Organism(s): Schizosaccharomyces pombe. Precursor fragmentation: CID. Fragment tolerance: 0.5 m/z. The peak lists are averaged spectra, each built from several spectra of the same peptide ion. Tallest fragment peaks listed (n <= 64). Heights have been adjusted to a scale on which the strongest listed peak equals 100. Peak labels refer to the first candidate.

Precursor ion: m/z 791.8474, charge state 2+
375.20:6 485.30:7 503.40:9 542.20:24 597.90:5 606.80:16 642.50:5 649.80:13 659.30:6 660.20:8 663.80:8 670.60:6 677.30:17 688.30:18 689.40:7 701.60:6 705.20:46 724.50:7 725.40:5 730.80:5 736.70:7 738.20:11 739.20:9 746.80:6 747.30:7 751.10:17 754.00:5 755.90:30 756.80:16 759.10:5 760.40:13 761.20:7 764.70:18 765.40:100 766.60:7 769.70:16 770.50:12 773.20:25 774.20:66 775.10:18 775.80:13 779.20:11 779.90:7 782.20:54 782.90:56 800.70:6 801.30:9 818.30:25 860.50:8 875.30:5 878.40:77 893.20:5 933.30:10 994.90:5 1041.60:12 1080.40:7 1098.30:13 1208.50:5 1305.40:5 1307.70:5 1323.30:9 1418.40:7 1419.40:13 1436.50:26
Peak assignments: 765.40 (y6), 878.40 (y7), 782.90 (parent-H2O(2+)), 705.20 (b6), 1436.50 (b12), 818.30 (b7), 542.20 (b5), 688.30 (b6-NH3), 606.80 (y10(2+)), 1041.60 (y8), 933.30 (b8), 801.30 (b7-NH3), 503.40 (y4), 860.50 (y7-H2O), 663.80 (y11(2+)), 766.60 (y6 iso1), 689.40 (b6-NH3 iso1), 747.30 (y6-H2O), 1080.40 (b9), 375.20 (y3), 1305.40 (b11-H2O), 1208.50 (b10)
Ranking:
- C[Pyro-carbamidomethyl]LNNGYLDM[Oxidation]QDLK	0.99
Mods: cyclised carbamidomethylation on C1 and oxidation on M9
Bond coverage: 9 of 12
Protein match: Putative glycine dehydrogenase (decarboxylating), mitochondrial (gcv2, Q09785)
Protein positions: 699-711
Taxon: Schizosaccharomyces pombe